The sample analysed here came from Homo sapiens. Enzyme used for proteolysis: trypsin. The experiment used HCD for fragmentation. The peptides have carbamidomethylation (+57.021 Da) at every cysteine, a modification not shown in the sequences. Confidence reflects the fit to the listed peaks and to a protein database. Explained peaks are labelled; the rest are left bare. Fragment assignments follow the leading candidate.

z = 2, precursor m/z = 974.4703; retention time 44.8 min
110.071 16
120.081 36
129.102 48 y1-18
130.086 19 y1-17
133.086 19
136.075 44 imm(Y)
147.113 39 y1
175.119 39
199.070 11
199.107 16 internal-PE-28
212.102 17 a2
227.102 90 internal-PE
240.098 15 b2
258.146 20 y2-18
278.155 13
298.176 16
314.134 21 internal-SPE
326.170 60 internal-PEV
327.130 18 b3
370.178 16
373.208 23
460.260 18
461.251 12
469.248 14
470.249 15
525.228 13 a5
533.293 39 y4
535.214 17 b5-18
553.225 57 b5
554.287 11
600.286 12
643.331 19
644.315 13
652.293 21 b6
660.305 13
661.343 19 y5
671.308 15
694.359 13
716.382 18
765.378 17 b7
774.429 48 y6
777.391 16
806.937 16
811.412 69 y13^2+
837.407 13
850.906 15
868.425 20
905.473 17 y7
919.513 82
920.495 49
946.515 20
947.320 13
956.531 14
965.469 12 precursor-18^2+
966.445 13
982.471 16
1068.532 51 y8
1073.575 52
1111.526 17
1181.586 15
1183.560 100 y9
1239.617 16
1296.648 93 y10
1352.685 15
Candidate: (pyro)-QQSPEVLDYMLQKEEK
Posterior probability: 99%
Chemical formula: C85H134N20O30S; Precursor error: -1.8 ppm; Share of listed intensity explained: 56%; Protein match: Protein PRR14L (PRR14L, Q5THK1); Residues: 1389-1404; Order not fixed by the main ion series: Q1-Q2, P4-E5, K13-E15